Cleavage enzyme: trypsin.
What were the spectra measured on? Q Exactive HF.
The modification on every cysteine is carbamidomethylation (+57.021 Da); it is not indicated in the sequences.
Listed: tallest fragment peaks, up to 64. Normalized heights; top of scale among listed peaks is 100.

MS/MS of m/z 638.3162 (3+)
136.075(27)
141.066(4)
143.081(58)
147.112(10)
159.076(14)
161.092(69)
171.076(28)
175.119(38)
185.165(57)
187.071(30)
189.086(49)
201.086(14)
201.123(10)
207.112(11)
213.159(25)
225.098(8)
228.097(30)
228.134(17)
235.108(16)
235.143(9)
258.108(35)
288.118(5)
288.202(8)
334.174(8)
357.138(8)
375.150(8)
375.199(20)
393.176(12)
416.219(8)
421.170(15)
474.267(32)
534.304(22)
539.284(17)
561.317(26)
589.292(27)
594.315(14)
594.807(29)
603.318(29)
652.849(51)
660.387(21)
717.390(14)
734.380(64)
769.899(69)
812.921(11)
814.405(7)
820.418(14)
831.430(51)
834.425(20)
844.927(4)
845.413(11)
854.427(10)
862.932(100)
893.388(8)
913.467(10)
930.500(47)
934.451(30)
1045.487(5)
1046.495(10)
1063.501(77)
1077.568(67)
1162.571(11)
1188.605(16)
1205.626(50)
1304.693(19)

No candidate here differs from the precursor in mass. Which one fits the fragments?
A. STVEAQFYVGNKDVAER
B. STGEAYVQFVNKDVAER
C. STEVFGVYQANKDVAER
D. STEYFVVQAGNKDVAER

Candidate B: STGEAYVQFVNKDVAER. The counts of b and y ions that match are 10 for A, 20 for B, 10 for C and 10 for D.

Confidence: 0.99
Peaks accounted for:
m/z 136.075: imm. Y
m/z 141.066: int. TG-H2O
m/z 159.076: int. TG
m/z 161.092: a2+
m/z 171.076: b2-H2O+
m/z 175.119: y1+
m/z 187.071: int. GE
m/z 189.086: b2+
m/z 201.086: int. EA
m/z 207.112: int. AY-CO
m/z 228.097: b3-H2O+
m/z 228.134: int. VQ
m/z 235.108: int. AY
m/z 258.108: int. GEA
m/z 288.118: int. TGE
m/z 334.174: int. AYV
m/z 357.138: b4-H2O+
m/z 375.150: b4+
m/z 375.199: y3+
m/z 416.219: y7++
m/z 421.170: int. GEAY
m/z 474.267: y4+
m/z 539.284: y9++
m/z 589.292: y5+
m/z 594.315: y10-H2O++
m/z 594.807: y10-NH3++
m/z 603.318: y10++
m/z 652.849: y11++
m/z 717.390: y6+
m/z 734.380: y12++
m/z 769.899: y13++
m/z 814.405: y7-NH3+
m/z 831.430: y7+
m/z 834.425: y14++
m/z 854.427: y15-NH3++
m/z 862.932: y15++
m/z 930.500: y8+
m/z 1077.568: y9+
m/z 1188.605: y10-NH3+
m/z 1205.626: y10+
m/z 1304.693: y11+